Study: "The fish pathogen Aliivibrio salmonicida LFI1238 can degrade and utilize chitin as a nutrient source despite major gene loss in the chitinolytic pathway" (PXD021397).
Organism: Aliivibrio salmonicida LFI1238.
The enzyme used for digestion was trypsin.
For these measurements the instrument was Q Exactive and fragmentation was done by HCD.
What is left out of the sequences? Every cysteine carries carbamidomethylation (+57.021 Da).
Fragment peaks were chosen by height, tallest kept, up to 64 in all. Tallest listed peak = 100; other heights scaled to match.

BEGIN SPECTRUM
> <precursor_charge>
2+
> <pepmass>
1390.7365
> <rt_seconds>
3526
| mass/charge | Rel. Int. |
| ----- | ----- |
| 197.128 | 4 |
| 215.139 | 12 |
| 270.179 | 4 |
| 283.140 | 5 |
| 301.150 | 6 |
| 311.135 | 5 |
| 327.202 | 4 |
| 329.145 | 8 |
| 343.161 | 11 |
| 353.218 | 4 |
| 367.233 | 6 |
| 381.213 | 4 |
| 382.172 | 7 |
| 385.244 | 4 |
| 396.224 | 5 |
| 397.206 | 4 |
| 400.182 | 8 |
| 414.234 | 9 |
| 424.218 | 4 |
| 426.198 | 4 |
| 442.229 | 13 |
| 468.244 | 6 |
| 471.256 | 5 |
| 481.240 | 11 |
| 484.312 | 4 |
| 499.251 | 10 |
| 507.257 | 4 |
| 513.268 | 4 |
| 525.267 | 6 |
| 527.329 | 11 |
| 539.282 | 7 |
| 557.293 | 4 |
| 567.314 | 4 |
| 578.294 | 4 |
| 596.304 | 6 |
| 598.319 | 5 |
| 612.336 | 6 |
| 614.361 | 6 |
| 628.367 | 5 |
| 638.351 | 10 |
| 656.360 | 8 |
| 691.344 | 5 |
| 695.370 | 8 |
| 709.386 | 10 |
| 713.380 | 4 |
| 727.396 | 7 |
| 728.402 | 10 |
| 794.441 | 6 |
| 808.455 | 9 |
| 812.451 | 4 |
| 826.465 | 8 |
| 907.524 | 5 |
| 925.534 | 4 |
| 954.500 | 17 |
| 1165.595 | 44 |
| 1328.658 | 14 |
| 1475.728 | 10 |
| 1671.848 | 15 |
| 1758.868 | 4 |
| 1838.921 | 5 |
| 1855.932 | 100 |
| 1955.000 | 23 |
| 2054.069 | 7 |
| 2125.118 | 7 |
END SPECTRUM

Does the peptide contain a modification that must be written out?
Yes. To be listed: deamidation on N5.

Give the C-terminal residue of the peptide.
Arginine (R)

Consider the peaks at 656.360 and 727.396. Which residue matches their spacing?
Gap: 71.036 | Match: alanine (A) | Residue mass: 71.037

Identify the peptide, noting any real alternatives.
TLIGN[Deamidated]GVAVVPSPVFYPNPENSPAALR (prob. 95%)

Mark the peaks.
{"197.13": "b_2-H2O", "215.14": "b_2", "270.18": "internal VAV", "327.20": "internal GVAV", "329.15": "internal GN[Deamidated]GV", "343.16": "internal IGN[Deamidated]G", "353.22": "internal PAAL", "367.23": "b_4-H2O", "381.21": "internal VPSP", "385.24": "b_4", "507.26": "internal PVFY", "527.33": "y_5", "539.28": "b_6-H2O", "557.29": "b_6", "614.36": "y_6", "628.37": "a_7", "638.35": "b_7-H2O", "656.36": "b_7", "691.34": "internal PSPVFY", "709.39": "b_8-H2O", "727.40": "b_8", "728.40": "y_7", "808.46": "b_9-H2O", "826.47": "b_9", "907.52": "b_10-H2O", "925.53": "b_10", "954.50": "y_9", "1165.60": "y_11", "1328.66": "y_12", "1475.73": "y_13", "1671.85": "y_15", "1758.87": "y_16", "1855.93": "y_17", "1955.00": "y_18", "2054.07": "y_19", "2125.12": "y_20"}

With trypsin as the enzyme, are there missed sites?
No missed cleavages.